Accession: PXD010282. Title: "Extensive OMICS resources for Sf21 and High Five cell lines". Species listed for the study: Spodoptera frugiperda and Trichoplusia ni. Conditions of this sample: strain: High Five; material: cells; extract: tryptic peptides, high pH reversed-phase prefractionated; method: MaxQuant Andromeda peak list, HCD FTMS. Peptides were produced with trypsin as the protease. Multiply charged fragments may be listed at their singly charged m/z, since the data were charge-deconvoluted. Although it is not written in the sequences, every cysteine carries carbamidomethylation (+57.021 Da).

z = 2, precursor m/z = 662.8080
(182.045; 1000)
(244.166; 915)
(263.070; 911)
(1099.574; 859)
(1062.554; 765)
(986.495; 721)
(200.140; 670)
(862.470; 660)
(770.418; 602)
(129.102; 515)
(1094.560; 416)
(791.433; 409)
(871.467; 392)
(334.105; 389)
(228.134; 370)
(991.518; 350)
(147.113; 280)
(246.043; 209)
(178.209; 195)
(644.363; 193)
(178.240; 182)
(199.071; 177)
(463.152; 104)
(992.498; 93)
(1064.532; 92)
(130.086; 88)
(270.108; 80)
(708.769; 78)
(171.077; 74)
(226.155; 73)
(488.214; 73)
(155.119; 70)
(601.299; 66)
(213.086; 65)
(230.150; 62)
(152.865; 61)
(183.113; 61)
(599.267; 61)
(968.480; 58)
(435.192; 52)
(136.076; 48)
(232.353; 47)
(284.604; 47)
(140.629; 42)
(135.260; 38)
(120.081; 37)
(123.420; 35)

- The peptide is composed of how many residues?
  12 residues in total.

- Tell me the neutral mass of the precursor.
  That works out to 1323.601 Da: (m/z − 1.00728) × 2.

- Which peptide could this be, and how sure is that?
    DM[+15.9949]AEAFGTEIPK [99%]

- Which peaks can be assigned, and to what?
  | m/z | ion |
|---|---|
| 120.081 | imm F |
| 129.102 | y1-H2O |
| 130.086 | y1-NH3 |
| 147.113 | y1 |
| 199.071 | b2-CH4SO |
| 226.155 | y2-H2O |
| 244.166 | y2 |
| 263.070 | b2 |
| 270.108 | b3-CH4SO |
| 334.105 | b3 |
| 435.192 | internal-FGTE |
| 463.152 | b4 |
| 644.363 | y6 |
| 791.433 | y7 |
| 862.470 | y8 |
| 991.518 | y9 |
| 1062.554 | y10 |

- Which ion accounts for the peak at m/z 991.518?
  Peak at m/z 991.518, assigned y9: the last 9 residues (EAFGTEIPK), charge 1+.

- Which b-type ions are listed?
  b2, b3 and b4.

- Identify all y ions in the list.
  y1, y2, y6, y7, y8, y9 and y10.